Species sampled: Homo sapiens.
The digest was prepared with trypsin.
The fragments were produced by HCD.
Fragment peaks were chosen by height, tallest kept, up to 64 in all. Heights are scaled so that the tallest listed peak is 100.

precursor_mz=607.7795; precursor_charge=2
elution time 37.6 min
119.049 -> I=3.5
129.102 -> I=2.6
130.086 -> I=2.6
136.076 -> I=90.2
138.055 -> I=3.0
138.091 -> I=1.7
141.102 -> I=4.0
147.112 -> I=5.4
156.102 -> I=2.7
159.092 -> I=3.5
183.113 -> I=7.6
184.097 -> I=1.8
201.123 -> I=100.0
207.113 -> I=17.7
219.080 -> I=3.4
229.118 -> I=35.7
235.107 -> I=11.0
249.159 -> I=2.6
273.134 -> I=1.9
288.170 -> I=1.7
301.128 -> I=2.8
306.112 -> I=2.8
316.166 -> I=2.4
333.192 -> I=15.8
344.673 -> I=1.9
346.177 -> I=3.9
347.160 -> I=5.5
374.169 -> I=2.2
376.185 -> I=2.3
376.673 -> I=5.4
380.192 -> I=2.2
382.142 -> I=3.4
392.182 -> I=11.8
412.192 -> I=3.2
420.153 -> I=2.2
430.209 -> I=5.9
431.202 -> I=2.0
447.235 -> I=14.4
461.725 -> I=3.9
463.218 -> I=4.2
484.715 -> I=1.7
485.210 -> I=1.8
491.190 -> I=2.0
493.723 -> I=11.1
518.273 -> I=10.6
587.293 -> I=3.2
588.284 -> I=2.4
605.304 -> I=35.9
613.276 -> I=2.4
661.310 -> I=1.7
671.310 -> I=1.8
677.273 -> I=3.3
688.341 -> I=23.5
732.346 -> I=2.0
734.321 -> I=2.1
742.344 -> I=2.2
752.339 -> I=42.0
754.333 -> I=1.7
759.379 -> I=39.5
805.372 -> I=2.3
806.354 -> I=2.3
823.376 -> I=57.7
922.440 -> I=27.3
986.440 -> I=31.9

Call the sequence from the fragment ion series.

The precursor at m/z 607.7795 with charge 2+ has a neutral mass of 1213.544 Da.

The y ladder begins at 19.018 (water plus a proton) and is read from the C-terminus:
y1 147.112: +128.094 = K
y2 333.192: +186.080 = W
y3 447.235: +114.043 = N
y4 518.273: +71.038 = A
y5 605.304: +87.031 = S
y6 752.339: +147.035 = M(+15.99)
y7 823.376: +71.037 = A
y8 986.440: +163.064 = Y
The whole peptide (MH+) lies 228.11 above the last y ion, matching a gap that could be D + L/I, or E + V, or M + P

b series, reading in from the N-terminus, initial value a proton (1.007):
b2 229.118: +228.111 = a gap that could be D + L/I, or E + V, or M + P
b3 392.182: +163.064 = Y
b4 463.218: +71.036 = A

Sequence with mass gaps: <228.111>YAM[+15.9949]SANWK.

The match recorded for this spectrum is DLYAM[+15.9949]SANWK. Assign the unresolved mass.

Gap 228.111 -> DL (228.111)
The peptide's calculated mass is 1213.544 Da.

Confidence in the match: 99%
Fragment annotation:
y1-H2O+: 129.102
y1-NH3+: 130.086
imm Y: 136.076
y1+: 147.112
imm W: 159.092
a2+: 201.123
int. YA-CO: 207.113
int. AM[+15.9949]: 219.080
b2+: 229.118
int. YA: 235.107
int. NW-CO: 273.134
int. NW: 301.128
int. AM[+15.9949]S: 306.112
y2-NH3+: 316.166
y2+: 333.192
y6-CH4SO++: 344.673
b3-H2O+: 374.169
y6++: 376.673
y7-CH4SO++: 380.192
int. YAM[+15.9949]: 382.142
b3+: 392.182
y7++: 412.192
int. M[+15.9949]SAN: 420.153
y3-NH3+: 430.209
y3+: 447.235
y8-CH4SO++: 461.725
b4+: 463.218
y8-H2O++: 484.715
y8-NH3++: 485.210
y8++: 493.723
y4+: 518.273
y5-H2O+: 587.293
y5+: 605.304
y6-CH4SO+: 688.341
y6+: 752.339
y7-CH4SO+: 759.379
y7-H2O+: 805.372
y7-NH3+: 806.354
y7+: 823.376
y8-CH4SO+: 922.440
y8+: 986.440